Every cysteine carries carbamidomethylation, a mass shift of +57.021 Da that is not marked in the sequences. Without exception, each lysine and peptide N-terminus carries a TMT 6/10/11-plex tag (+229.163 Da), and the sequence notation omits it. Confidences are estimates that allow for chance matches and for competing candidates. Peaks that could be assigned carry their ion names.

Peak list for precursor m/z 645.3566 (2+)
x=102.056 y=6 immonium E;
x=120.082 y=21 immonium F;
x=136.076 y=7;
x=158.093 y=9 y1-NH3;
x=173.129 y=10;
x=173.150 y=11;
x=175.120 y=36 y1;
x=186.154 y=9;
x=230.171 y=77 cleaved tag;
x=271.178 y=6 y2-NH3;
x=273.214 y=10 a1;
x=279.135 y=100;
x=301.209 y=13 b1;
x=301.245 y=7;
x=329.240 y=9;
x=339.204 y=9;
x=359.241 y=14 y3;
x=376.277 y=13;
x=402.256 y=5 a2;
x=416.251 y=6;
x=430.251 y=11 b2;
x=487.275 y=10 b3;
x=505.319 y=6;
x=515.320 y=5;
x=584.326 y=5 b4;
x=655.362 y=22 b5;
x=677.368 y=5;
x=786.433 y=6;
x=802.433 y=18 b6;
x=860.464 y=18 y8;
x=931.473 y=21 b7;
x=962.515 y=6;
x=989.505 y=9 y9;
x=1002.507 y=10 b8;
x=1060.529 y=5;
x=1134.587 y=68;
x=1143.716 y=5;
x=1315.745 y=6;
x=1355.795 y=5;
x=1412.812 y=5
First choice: AEGPAFEALR - secure, 99%
Chemical formula: C55[13C]4H93N14[15N]O17
Monoisotopic mass: 1288.6978 Da
Error: +0.6 ppm
Cleavages seen: 9 of 9
Source protein: Arginine biosynthesis bifunctional protein ArgJ (argJ, Q0K6N4)
Order taken from the database: none

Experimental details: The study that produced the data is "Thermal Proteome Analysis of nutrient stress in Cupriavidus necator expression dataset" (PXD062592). The sample was obtained from Cupriavidus necator H16. The sample: strain: H16; material: cells. The digest was prepared with trypsin. Acquired on Q Exactive. Fragment m/z values are singly charged equivalents where a charge could be assigned, and as recorded otherwise.